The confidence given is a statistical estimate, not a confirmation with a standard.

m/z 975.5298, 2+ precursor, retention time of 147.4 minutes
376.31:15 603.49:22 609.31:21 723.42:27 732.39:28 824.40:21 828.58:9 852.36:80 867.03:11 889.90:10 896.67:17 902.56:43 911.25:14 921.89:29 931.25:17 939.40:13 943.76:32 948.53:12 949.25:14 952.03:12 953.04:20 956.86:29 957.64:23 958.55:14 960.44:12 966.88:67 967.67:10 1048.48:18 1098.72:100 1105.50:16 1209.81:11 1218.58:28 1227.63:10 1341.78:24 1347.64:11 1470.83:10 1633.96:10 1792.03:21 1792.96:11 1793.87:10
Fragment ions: 376.31 (y_1); 603.49 (y_3); 732.39 (y_4); 902.56 (y_6); 1098.72 (y_8); 1227.63 (y_9); 1341.78 (y_10); 1470.83 (y_11); 1633.96 (y_12); 609.31 (b_3); 723.42 (b_4); 852.36 (b_5); 1048.48 (b_7); 1105.50 (b_8); 1218.58 (b_9); 1347.64 (b_10); 828.58 (y_5-NH3); 824.40 (a_5); 966.88 (p-H2O^2+)
Call: (tmt)-SYENEPVGIENLK(tmt)
Certainty: 99%
PTMs: a TMT 6/10/11-plex tag on the N-terminus and a TMT 6/10/11-plex tag on K13; Chemical formula: C81[13C]8H142N18[15N]2O28; Calculated mass: 1949.0512 Da; Share of listed intensity explained: 62%; Bond coverage: 10 of 12; Neutral mass: 1949.045 Da

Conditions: Source species: Rattus norvegicus. Conditions of this sample: strain: Han Wistar (RjHan:WI); time: 12 weeks on diet; diet: CDAA and CSAA animals mixed in one TMT plex. Protease: trypsin. Acquisition: CID on Orbitrap Fusion Lumos. Low-resolution MS/MS; allow 0.5 m/z on fragment masses.